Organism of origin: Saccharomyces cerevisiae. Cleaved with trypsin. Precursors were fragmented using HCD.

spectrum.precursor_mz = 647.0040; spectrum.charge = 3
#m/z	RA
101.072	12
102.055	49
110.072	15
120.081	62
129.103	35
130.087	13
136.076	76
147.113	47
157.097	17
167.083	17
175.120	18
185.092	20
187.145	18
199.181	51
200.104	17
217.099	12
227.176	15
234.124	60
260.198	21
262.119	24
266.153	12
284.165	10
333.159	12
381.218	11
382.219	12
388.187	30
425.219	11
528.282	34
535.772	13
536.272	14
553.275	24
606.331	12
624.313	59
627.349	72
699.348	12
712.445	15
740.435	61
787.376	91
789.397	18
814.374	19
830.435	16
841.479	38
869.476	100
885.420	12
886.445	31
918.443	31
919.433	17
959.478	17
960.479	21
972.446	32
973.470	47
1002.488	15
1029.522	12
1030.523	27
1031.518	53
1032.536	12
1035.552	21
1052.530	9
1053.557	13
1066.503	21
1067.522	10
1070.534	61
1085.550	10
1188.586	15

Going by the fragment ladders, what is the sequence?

With a charge of 3+, the precursor at m/z 647.0040 amounts to 1937.990 Da as a neutral molecule.

y series read C-terminus first; origin at water plus a proton (19.018):
y1 175.120: +156.102 = R
y3 425.219: +250.099 = tentatively S + Y, order unknown
y4 553.275: +128.056 = Q
y5 624.313: +71.038 = A
y6 787.376: +163.063 = Y
y7 886.445: +99.069 = V
y8 973.470: +87.025 = S
y9 1070.534: +97.064 = P
Remaining mass between the last y ion and MH+: 868.46 = an unresolved gap

In the b series, reading runs from the N-terminus and begins at a proton (1.007):
b(n) 528.282: +527.275 = an unresolved gap
b(n) 627.349: +99.067 = V
b(n) 740.435: +113.086 = L/I
b(n) 869.476: +129.041 = E
b(n) 1053.557: +184.081 = tentatively P + S, order unknown

So far the sequence reads {527.275}VLEPSVYAQ{250.099}R, with masses in place of the unread parts. Mass does not tell L from I, so L stands for either.

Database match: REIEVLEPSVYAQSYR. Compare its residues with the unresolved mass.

Gap 527.275 -> REIE (527.270)
Gap 250.099 -> SY (250.095)
The peptide's calculated mass is 1937.985 Da.

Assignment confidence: confident
Annotated peaks:
  175.120 y1
  425.219 y3
  553.275 y4
  624.313 y5
  787.376 y6
  886.445 y7
  973.470 y8
  1070.534 y9
  535.772 y9++
  528.282 b4
  627.349 b5
  740.435 b6
  869.476 b7
  1053.557 b9
  1052.530 y9-H2O
  1035.552 b9-H2O
  841.479 a7
  157.097 PS-CO internal
  167.083 PS-H2O internal
  185.092 PS internal
  200.104 AQ internal
  101.072 Q immonium
  102.055 E immonium
  136.076 Y immonium
  536.272 y9++ isotope